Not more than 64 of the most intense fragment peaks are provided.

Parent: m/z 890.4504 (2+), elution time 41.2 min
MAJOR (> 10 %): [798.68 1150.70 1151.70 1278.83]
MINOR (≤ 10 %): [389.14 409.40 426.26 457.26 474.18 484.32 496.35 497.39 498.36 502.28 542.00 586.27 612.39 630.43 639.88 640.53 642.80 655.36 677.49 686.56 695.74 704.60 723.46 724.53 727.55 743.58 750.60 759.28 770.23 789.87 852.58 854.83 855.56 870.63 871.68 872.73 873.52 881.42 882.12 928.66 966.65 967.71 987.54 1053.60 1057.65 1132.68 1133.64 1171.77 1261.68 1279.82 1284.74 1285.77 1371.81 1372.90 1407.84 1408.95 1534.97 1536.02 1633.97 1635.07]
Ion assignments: 409.40 -> y(3) | 484.32 -> b(5)-H2O | 496.35 -> y(4) | 497.39 -> y(4) isotope | 502.28 -> b(5) | 612.39 -> b(6)-H2O | 630.43 -> b(6) | 704.60 -> y(12)(2+) | 723.46 -> y(6) | 724.53 -> y(6) isotope | 727.55 -> b(7) | 798.68 -> y(14)(2+) | 852.58 -> y(7) | 928.66 -> b(9) | 966.65 -> y(8) | 967.71 -> y(8) isotope | 1053.60 -> y(9) | 1057.65 -> b(10) | 1132.68 -> y(10)-H2O | 1150.70 -> y(10) | 1151.70 -> y(10) isotope | 1171.77 -> b(11) | 1278.83 -> y(11) | 1279.82 -> y(11) isotope | 1284.74 -> b(12) | 1285.77 -> b(12) isotope | 1371.81 -> b(13) | 1372.90 -> b(13) isotope | 1407.84 -> y(12) | 1408.95 -> y(12) isotope | 1534.97 -> b(14) | 1536.02 -> b(14) isotope | 1633.97 -> b(15) | 1635.07 -> b(15) isotope
Top hit: ALGMEKPSNENISYVK, very high, 99%
Molecular formula: C77H126N20O26S; Monoisotopic mass: 1778.8873 Da; Precursor mass error: -0.6 ppm; Protein's organism: Clostridioides difficile; Observed mass: 1778.886 Da; Order not fixed by the main ion series: A1-L2, G3-M4

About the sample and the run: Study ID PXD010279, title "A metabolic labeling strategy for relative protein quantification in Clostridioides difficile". Biological source: Clostridioides difficile 630. Recorded for this sample: strain: 630Δerm; material: cells; extract: cytosolic protein fraction; medium: brain heart infusion (BHI) complex medium; time: late exponential phase; internal standard: 15N-labelled cells grown on 15N-CDCM. Digested with trypsin. Mass spectrometer LTQ Orbitrap Velos, fragmentation CID. Expect fragment mass errors of up to 0.5 m/z.